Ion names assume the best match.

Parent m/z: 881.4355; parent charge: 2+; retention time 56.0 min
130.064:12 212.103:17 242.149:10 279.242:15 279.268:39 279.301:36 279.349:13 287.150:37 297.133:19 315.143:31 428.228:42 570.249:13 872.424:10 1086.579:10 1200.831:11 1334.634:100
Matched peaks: 1334.634 y13; 315.143 b2; 428.228 b3; 297.133 b2-H2O; 287.150 a2; 872.424 precursor-H2O²⁺; 212.103 internal PN
Best candidate: QWLPNLESVSSSTGEK - 60%
Measured neutral mass: 1760.856 Da

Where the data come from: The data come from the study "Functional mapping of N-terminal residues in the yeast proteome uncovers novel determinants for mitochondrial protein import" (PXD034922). Sample organism: Saccharomyces cerevisiae. Recorded for this sample: strain: BY4741; material: cells; genotype: MAK3-protein A tagged; treatment: bait Mak3p (NatC); extract: IgG affinity purification of translating ribosomes (sel-TRAP). Proteins were proteolysed with trypsin. Instrument and fragmentation method: Q Exactive, HCD.